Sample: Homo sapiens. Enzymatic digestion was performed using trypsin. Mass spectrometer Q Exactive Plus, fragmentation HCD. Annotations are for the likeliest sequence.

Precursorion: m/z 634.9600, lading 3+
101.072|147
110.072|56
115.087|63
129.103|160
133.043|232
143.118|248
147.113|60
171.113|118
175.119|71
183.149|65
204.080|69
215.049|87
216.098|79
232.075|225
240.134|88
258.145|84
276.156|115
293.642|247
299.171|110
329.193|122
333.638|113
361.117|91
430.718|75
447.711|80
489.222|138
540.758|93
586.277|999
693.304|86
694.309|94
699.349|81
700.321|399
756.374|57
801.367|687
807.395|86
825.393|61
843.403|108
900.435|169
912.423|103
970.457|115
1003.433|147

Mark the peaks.
175.119 y1 +R
329.193 y3 +GP
700.321 y6 +NPC[Carbamidomethyl]
801.367 y7 +T
900.435 y8 +V
232.075 b2 +AC[Carbamidomethyl]
361.117 b3 +E
699.349 b6 +KPI
756.374 b7 +G
843.403 b8 +S
1003.433 b9 +C[Carbamidomethyl]
825.393 b8-H2O
204.080 a2
143.118 int IG-CO
171.113 int IG
216.098 int TN
240.134 int EK-H2O
258.145 int EK
133.043 immonium C(cam)

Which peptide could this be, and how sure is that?
AC[Carbamidomethyl]EKPIGSC[Carbamidomethyl]VTNPC[Carbamidomethyl]GPR - very high, 99%

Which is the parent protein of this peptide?
Keratin, type I cuticular Ha3-II (KRT33B, Q14525), residues 377 to 393.

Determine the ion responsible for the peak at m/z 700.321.
The m/z 700.321 peak is y6, meaning the last 6 residues (NPCGPR), charge 1+.